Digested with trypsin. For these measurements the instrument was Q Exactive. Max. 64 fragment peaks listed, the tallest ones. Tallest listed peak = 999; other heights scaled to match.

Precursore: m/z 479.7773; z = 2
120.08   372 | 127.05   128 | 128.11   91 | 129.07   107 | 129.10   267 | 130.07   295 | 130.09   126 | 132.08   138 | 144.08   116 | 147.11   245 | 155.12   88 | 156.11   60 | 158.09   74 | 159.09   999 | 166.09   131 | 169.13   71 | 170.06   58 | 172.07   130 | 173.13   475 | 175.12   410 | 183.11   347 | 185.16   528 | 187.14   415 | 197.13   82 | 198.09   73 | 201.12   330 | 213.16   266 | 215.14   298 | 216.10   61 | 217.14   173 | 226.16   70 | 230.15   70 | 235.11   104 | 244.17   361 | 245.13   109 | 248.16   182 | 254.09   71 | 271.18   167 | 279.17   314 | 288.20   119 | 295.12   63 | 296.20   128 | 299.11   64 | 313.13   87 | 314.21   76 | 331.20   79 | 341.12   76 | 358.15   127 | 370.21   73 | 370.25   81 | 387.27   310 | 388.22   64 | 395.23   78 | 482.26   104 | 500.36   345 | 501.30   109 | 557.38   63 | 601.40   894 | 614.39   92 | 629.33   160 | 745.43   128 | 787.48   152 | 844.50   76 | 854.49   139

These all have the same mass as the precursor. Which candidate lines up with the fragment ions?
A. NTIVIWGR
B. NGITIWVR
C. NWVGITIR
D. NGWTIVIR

(D)

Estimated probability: 0.99
Peak labels: {"175.12": "y1+", "288.20": "y2+", "387.27": "y3+", "500.36": "y4+", "601.40": "y5+", "787.48": "y6+", "844.50": "y7+", "172.07": "b2+", "358.15": "b3+", "158.09": "y1-NH3+", "271.18": "y2-NH3+", "370.25": "y3-NH3+", "341.12": "b3-NH3+", "144.08": "a2+", "296.20": "internal TIV-H2O", "314.21": "internal TIV", "159.09": "imm(W)"}